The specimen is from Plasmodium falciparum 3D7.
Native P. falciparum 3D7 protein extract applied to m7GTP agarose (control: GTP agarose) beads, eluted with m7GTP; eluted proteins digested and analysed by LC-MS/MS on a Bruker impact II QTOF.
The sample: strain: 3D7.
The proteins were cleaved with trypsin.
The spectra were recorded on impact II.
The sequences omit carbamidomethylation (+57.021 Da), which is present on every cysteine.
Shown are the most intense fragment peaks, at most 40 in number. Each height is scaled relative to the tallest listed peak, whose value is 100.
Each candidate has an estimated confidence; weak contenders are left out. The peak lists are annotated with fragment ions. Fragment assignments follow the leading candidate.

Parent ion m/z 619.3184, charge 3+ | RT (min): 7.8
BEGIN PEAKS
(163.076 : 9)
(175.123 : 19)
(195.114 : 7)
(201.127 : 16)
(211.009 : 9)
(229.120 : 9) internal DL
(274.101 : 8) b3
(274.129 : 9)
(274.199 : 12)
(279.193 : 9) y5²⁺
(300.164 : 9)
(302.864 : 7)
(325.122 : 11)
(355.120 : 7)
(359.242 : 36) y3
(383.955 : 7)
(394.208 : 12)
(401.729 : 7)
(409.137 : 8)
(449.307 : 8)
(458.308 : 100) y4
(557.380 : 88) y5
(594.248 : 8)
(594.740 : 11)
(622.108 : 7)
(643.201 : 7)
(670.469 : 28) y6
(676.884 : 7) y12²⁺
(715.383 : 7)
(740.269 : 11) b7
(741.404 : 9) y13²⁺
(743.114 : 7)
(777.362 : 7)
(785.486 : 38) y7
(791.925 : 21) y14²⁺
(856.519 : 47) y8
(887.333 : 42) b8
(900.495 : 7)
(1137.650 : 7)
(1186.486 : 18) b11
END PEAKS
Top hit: SGETEDVFIADLVVALR plus a sodium ion in place of a proton (+21.982 Da), site not determined
Chance of being right: 0.90
Protein: Enolase (ENO, Q8IJN7)
Position in protein: 386-402
Organism: Plasmodium falciparum
Observed mass: 1854.933 Da